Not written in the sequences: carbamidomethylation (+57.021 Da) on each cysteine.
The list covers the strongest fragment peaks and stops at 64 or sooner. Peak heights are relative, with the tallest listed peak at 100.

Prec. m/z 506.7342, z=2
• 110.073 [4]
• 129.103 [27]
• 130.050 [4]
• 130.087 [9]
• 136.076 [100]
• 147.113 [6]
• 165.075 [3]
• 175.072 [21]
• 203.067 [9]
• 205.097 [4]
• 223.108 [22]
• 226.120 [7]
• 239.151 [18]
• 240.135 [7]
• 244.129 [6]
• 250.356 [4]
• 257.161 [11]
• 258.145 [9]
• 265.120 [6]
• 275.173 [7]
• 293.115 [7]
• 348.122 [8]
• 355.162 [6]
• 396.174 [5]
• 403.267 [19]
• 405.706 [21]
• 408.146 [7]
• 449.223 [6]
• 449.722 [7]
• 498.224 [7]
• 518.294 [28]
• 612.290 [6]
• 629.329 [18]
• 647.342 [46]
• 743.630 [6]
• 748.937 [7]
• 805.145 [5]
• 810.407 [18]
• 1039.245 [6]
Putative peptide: DSYEDKQK, 99%
Mods: none
Elemental formula: C42H65N11O18
Backbone bonds with an ion: 7 of 7
Protein match: Probable splicing factor YJU2B (YJU2B, P13994)
Species: Homo sapiens
Observed mass: 1011.454 Da
Identified fragments:
129.103,y1-H2O
130.087,y1-NH3
136.076,immonium Y
147.113,y1
175.072,a2
203.067,b2
244.129,int. DK
257.161,y2-H2O
258.145,y2-NH3
265.120,int. YE-CO
275.173,y2
293.115,int. YE
348.122,b3-H2O
403.267,y3
405.706,y6(2+)
449.223,y7(2+)
449.722,y7(2+) 13C
498.224,precursor-NH3(2+)
518.294,y4
629.329,y5-H2O
647.342,y5
810.407,y6

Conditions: Sample from Homo sapiens. Fragmentation technique: HCD.